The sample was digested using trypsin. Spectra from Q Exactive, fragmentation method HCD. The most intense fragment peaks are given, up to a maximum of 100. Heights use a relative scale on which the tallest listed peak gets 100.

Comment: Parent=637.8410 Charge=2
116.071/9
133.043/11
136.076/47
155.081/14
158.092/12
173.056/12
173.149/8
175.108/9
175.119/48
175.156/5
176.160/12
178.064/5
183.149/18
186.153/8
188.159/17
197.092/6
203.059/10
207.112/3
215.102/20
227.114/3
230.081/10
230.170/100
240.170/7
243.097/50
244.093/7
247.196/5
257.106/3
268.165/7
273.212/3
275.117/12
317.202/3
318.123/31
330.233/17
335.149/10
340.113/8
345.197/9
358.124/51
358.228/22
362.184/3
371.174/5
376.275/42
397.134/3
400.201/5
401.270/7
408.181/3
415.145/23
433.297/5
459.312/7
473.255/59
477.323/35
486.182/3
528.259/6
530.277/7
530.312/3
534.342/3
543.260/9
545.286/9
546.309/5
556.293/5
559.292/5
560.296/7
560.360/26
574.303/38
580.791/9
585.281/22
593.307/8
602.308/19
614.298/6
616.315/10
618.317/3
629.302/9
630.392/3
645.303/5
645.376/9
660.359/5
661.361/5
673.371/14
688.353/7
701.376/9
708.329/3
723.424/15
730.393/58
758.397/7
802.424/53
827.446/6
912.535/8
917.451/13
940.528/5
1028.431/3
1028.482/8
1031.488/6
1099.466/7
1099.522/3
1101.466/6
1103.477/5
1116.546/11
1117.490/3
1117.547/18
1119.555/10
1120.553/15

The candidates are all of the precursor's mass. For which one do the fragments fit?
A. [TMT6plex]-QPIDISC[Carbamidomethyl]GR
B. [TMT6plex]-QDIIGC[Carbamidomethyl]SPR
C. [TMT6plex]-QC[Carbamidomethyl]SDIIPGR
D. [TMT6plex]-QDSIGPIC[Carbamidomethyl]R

Answer: D ([TMT6plex]-QDSIGPIC[Carbamidomethyl]R). Matched fragment ions of the b and y series: 3 for A, 5 for B, 3 for C and 12 for D.

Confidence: very strong
Annotation: 133.04 is C(cam) immonium | 158.09 is y1-NH3 | 175.12 is y1 | 230.17 is tag ion | 268.17 is internal IGP | 318.12 is y2-NH3 | 330.23 is a1 | 335.15 is y2 | 358.23 is b1 | 371.17 is internal PIC[Carbamidomethyl] | 473.26 is b2 | 528.26 is y4-NH3 | 543.26 is b3-NH3 | 545.29 is y4 | 585.28 is y5-NH3 | 602.31 is y5 | 645.38 is a4 | 673.37 is b4 | 730.39 is b5 | 802.42 is y7 | 827.45 is b6 | 912.54 is a7 | 917.45 is y8 | 940.53 is b7